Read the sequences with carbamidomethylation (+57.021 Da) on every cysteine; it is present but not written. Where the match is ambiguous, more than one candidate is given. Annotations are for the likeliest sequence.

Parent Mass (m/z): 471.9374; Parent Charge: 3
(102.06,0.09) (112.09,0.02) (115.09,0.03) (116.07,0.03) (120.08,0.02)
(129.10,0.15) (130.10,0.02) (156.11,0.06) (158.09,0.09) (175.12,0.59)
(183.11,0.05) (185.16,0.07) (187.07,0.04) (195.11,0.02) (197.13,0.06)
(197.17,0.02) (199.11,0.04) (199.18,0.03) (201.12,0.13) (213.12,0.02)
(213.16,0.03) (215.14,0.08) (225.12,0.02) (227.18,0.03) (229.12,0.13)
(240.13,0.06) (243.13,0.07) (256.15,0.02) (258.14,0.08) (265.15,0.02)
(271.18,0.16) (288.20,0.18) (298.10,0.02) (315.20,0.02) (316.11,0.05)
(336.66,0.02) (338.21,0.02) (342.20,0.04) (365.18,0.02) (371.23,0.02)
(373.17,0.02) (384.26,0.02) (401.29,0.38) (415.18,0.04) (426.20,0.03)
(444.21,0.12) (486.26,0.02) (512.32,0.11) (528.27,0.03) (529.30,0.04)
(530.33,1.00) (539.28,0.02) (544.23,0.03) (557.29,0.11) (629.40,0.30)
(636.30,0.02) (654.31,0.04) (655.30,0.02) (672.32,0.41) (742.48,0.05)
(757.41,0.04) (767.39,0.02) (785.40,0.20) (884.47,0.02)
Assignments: 530.33: y4+ | 175.12: y1+ | 672.32: b6+ | 401.29: y3+ | 629.40: y5+ | 785.40: b7+ | 288.20: y2+ | 271.18: y2-NH3+ | 229.12: internal-ID | 201.12: internal-ID-CO | 444.21: b4+ | 512.32: y4-H2O+ | 557.29: b5+ | 102.06: E immonium | 158.09: y1-NH3+ | 258.14: b2+ | 215.14: internal-EI-CO | 243.13: internal-EI | 185.16: internal-LV-CO | 240.13: b2-H2O+ | 742.48: y6+ | 316.11: internal-EGE | 654.31: b6-H2O+ | 757.41: a7+ | 342.20: internal-IDL | 187.07: internal-EG | 415.18: internal-GEID | 529.30: a5+ | 426.20: b4-H2O+ | 227.18: internal-IL | 199.18: internal-IL-CO | 213.16: internal-LV | 384.26: y3-NH3+ | 884.47: b8+ | 225.12: internal-EI-H2O | 315.20: y5++ | 336.66: b6++ | 767.39: b7-H2O+ | 298.10: internal-EGE-H2O | 539.28: b5-H2O+ | 112.09: R-NH3 immonium
ID: KEGEIDLVEILR (99%)
Mods: none; Elemental formula: C62H108N16O21; Calculated mass: 1412.7875 Da; Error: +2.0 ppm; Cleavages seen: 9 of 11; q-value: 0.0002

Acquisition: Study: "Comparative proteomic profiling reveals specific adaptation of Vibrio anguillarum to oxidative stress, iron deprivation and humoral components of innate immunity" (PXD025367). Experimental condition: organism: Vibrio anguillarum. enzyme=trypsin. Measured on Q Exactive (HCD).